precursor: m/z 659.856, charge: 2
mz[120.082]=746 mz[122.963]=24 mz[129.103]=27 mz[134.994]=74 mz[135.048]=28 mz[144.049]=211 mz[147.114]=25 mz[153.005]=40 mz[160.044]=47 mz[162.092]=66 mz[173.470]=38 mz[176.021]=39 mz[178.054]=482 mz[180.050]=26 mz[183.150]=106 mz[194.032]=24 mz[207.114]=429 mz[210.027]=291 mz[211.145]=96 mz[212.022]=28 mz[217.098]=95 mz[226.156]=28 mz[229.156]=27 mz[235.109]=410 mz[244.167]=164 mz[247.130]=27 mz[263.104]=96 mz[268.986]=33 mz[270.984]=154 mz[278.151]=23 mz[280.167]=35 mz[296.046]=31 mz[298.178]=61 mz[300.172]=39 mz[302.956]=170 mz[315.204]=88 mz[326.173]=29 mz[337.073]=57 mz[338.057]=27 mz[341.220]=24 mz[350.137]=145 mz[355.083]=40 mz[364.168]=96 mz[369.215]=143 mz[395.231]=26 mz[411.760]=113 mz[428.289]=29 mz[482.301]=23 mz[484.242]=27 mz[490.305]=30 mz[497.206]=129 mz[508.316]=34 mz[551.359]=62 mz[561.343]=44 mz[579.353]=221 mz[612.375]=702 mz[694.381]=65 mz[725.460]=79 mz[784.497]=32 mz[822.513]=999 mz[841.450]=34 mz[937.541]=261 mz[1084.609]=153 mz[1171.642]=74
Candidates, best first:
1) FSFDPLPSLAPK: near certain
Chemical formula: C64H95N13O17
Monoisotopic mass: 1317.6969 Da
Share of listed intensity explained: 70%
Cleavage: one end was not made by the enzyme
Fragment assignments:
* 147.114 = y1
* 244.167 = y2
* 315.204 = y3
* 428.289 = y4
* 612.375 = y6
* 725.460 = y7
* 822.513 = y8
* 411.760 = y8 2+
* 937.541 = y9
* 1084.609 = y10
* 1171.642 = y11
* 235.109 = b2
* 497.206 = b4
* 129.103 = y1-H2O
* 226.156 = y2-H2O
* 298.178 = y3-NH3
* 217.098 = b2-H2O
* 364.168 = b3-H2O
* 207.114 = a2
* 183.150 = internal PL-CO
* 211.145 = internal PL
* 263.104 = internal FD
* 326.173 = internal DPL
* 350.137 = internal SFD
* 369.215 = internal PSLA
* 395.231 = internal PLPS
* 508.316 = internal PLPSL
* 579.353 = internal PLPSLA
* 120.082 = imm F

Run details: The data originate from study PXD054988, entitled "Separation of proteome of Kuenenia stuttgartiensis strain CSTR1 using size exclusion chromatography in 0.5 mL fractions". Organism: Candidatus Kuenenia stuttgartensis. Conditions of this sample: run type: fraction series; strain: CSTR1; material: cell extract; extract: size exclusion fraction F3 (0.5 mL); fraction: F3. The enzyme used for digestion was trypsin. The instrument was Orbitrap Fusion, and the fragmentation method was HCD.